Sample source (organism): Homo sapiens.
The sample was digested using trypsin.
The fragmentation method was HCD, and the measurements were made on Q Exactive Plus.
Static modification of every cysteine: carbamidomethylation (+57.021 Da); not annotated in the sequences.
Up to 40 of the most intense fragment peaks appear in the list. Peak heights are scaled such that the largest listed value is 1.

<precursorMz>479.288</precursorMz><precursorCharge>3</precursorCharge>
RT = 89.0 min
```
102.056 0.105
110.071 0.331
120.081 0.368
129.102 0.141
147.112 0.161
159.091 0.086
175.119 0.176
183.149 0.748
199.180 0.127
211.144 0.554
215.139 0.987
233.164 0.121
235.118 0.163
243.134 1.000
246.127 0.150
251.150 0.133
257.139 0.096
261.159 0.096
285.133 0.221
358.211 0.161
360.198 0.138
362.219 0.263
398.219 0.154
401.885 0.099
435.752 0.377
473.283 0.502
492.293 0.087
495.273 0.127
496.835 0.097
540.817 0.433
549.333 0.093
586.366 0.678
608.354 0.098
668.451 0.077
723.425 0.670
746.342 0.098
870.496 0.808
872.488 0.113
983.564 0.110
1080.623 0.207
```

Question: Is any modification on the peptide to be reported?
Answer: None to report.

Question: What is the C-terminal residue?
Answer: R (arginine).

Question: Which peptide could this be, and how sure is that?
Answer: {"IEIPIFHILNAR": "99%"}

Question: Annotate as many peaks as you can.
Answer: 243.134 b2, 215.139 a2, 870.496 y7, 183.149 int(IP-28), 586.366 y5, 723.425 y6, 211.144 int(IP), 473.283 y4, 540.817 y9^2, 435.752 y7^2, 120.081 immonium F, 110.071 immonium H, 362.219 y6^2, 285.133 int(FH), 1080.623 y9, 175.119 y1, 358.211 int(PIF), 398.219 int(IFH), 360.198 y3, 251.150 int(HI), 495.273 int(PIFH), 233.164 int(IF-28), 102.056 immonium E, 608.354 int(PIFHI), 261.159 int(IF), 257.139 int(FH-28), 492.293 y8^2

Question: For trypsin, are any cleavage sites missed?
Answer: The peptide contains none.